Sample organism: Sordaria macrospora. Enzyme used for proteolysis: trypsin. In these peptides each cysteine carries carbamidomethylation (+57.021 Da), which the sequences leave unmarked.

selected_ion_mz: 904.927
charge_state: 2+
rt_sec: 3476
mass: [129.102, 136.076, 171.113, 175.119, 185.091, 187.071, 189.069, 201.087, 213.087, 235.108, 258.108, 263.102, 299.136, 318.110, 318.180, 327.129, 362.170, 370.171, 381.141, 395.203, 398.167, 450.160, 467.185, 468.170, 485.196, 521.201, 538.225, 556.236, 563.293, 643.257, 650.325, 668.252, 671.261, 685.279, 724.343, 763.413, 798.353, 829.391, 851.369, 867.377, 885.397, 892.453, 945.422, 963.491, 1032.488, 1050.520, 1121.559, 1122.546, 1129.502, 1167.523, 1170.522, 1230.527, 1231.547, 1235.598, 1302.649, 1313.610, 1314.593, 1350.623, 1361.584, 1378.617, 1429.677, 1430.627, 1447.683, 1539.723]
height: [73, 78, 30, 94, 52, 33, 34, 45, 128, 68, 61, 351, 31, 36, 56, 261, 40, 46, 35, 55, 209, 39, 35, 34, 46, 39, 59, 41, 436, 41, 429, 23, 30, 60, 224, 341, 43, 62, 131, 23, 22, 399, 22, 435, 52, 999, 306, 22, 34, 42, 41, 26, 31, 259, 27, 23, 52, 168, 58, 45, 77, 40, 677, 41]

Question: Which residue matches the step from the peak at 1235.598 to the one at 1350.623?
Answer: The gap is 115.025, which matches aspartate (D), residue mass 115.027.

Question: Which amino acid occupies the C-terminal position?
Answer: It is arginine (R).

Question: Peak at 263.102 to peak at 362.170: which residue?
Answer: The residue mass of valine (V) is 99.068, which matches the gap of 99.068.

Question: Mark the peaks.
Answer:
  136.076 Y immonium
  175.119 y1
  185.091 internal SP
  201.087 internal AE
  213.087 internal PD
  235.108 a2
  263.102 b2
  327.129 internal PDN
  362.170 b3
  395.203 y3
  398.167 internal PDNA
  485.196 internal PDNAS
  556.236 b5-18
  563.293 y5
  650.325 y6
  671.261 b6-17
  724.343 y14^2+
  763.413 y7
  892.453 y8
  963.491 y9
  1050.520 y10
  1121.559 y11
  1235.598 y12
  1350.623 y13
  1429.677 y14-18
  1447.683 y14

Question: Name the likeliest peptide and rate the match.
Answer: FDVPDNASAELSPAGYR
Est. probability: 99%